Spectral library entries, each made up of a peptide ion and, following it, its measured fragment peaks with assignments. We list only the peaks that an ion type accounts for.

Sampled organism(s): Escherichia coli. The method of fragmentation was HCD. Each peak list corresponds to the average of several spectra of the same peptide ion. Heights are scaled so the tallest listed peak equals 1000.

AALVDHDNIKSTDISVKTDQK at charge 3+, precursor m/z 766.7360
256.167, 1000 (b(3)+)
949.480, 821 (b(9)+)
972.489, 722 (y(17)++)
805.446, 717 (y(7)+)
258.146, 713 (y(2)-NH3+)
275.173, 700 (y(2)+)
1221.636, 642 (y(11)+)
1012.525, 522 (b(19)++)
836.390, 461 (b(8)+)
1022.026, 454 (y(18)++)
918.530, 452 (y(8)+)
257.163, 451 (y(2)-H2O+)
491.249, 407 (y(4)+)
915.480, 403 (y(16)++ isotope)
619.343, 357 (y(5)+)
1078.572, 334 (y(19)++)
1033.554, 324 (y(9)+)
690.841, 310 (b(13)++)
914.980, 307 (y(16)++)
760.734, 300 (precursor-H2O+++)
719.388, 294 (y(19)+++)
1134.612, 267 (y(10)+)
718.406, 226 (y(6)+)
846.452, 194 (y(15)++)
722.351, 194 (b(7)+)
P(correct): 0.99

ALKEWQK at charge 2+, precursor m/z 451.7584
129.103, 1000 (y(1)-H2O+)
157.134, 558 (a(2)+)
147.113, 443 (y(1)+)
718.390, 386 (y(5)+)
590.295, 249 (y(4)+)
130.087, 223 (y(1)-NH3+)
359.699, 150 (y(5)++)
461.252, 141 (y(3)+)
416.240, 104 (y(6)++)
258.146, 102 (y(2)-NH3+)
351.186, 93 (y(5)-NH3++)
185.129, 92 (b(2)+)
101.072, 91 (Q immonium)
572.284, 84 (y(4)-H2O+)
102.056, 74 (E immonium)
442.267, 64 (b(4)+)
275.172, 53 (y(2)+)
444.225, 53 (y(3)-NH3+)
701.365, 48 (y(5)-NH3+)
257.161, 45 (y(2)-H2O+)
P(correct): 0.99

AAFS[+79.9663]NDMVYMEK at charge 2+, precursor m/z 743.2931
570.259, 1000 (y(4)+)
623.267, 829 (y(10)-H3PO4++)
407.195, 573 (y(3)+)
1098.460, 423 (y(9)-H3PO4+)
669.327, 396 (y(5)+)
800.365, 375 (y(6)+)
1245.527, 370 (y(10)-H3PO4+)
276.155, 363 (y(2)+)
915.389, 319 (y(7)+)
258.145, 319 (y(2)-H2O+)
1029.437, 203 (y(8)+)
1196.433, 197 (y(9)+)
719.276, 135 (b(7)-H3PO4+)
818.349, 107 (b(8)-H3PO4+)
549.732, 85 (y(9)-H3PO4++)
191.117, 72 (internal AF-CO)
720.270, 57 (b(7)-H3PO4+ isotope)
359.172, 57 (b(4)-H3PO4+)
219.113, 39 (internal AF)
424.152, 30 (internal YME)
295.111, 29 (internal YM)
P(correct): 0.99

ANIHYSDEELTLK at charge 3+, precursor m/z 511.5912
147.113, 1000 (y(1)+)
110.072, 813 (H immonium)
129.103, 803 (y(1)-H2O+)
102.056, 746 (E immonium)
361.245, 621 (y(3)+)
260.198, 536 (y(2)+)
130.087, 523 (y(1)-NH3+)
474.330, 499 (y(4)+)
1097.539, 383 (y(9)+)
603.373, 360 (y(5)+)
136.076, 348 (Y immonium)
617.802, 339 (y(10)++)
186.088, 311 (b(2)+)
934.475, 260 (y(8)+)
169.061, 230 (b(2)-NH3+)
436.231, 212 (b(4)+)
801.353, 202 (b(7)+)
732.417, 196 (y(6)+)
365.194, 179 (internal NIH)
P(correct): 0.99

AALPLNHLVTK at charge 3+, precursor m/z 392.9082
461.280, 1000 (y(8)++)
115.087, 718 (a(2)+)
147.113, 703 (y(1)+)
143.082, 592 (b(2)+)
129.103, 528 (y(1)-H2O+)
248.161, 523 (y(2)+)
711.417, 511 (y(6)+)
110.072, 503 (H immonium)
130.087, 364 (y(1)-NH3+)
824.500, 344 (y(7)+)
462.247, 263 (internal PLNH)
674.400, 235 (internal PLNHLV)
597.373, 184 (y(5)+)
921.553, 171 (y(8)+)
464.262, 166 (internal NHLV)
347.230, 166 (y(3)+)
460.314, 166 (y(4)+)
307.856, 163 (y(8)+++)
412.754, 150 (y(7)++)
325.188, 149 (internal PLN)
230.150, 139 (y(2)-H2O+)
478.278, 112 (internal LNHL)
P(correct): 0.99